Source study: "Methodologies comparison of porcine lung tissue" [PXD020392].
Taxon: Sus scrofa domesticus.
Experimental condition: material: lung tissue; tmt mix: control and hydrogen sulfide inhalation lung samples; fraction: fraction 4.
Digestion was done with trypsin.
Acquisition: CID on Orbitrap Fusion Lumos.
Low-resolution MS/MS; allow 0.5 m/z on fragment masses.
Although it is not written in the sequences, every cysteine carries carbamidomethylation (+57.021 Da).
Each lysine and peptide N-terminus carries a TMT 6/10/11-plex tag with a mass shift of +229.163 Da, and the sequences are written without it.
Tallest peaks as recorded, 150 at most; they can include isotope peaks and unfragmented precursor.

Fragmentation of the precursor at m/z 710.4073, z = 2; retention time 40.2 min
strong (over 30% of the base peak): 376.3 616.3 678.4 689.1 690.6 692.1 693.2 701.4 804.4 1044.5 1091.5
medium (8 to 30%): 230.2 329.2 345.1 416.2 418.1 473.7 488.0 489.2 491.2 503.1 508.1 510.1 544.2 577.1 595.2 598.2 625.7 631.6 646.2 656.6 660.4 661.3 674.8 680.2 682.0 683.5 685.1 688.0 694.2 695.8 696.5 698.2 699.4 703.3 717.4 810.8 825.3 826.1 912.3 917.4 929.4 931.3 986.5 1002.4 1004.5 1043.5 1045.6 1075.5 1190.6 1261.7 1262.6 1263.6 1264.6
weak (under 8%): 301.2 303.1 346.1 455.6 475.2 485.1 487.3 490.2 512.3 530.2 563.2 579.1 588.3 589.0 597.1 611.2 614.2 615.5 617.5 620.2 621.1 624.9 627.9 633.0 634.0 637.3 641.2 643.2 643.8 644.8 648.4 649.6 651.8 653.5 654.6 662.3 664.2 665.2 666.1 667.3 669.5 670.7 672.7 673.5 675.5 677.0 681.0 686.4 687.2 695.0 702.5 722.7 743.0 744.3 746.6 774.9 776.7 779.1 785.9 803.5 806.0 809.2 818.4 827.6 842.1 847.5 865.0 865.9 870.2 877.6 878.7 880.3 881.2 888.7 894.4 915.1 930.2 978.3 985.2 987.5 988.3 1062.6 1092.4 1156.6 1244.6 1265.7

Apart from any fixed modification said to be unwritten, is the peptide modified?
No, none.

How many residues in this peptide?
Its length is 9 residues.

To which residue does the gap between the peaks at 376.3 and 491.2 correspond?
It works out to 114.9, which fits aspartate (D) (residue mass 115.0).

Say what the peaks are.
[(301.2, "a1"), (329.2, "b1"), (376.3, "y1"), (416.2, "b2"), (475.2, "a3"), (491.2, "y2"), (503.1, "b3 or y7^2"), (616.3, "b4"), (617.5, "b4+i"), (701.4, "precursor-18^2"), (703.3, "b5"), (717.4, "y4"), (804.4, "y5"), (917.4, "y6"), (929.4, "b7"), (930.2, "b7+i"), (986.5, "y7-18"), (1004.5, "y7"), (1044.5, "b8"), (1045.6, "b8+i"), (1091.5, "y8"), (1092.4, "y8+i")]

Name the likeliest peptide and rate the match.
1. VSSLSPEDK	99%

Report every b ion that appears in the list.
b1, b2, b4, b5, b7 and b8.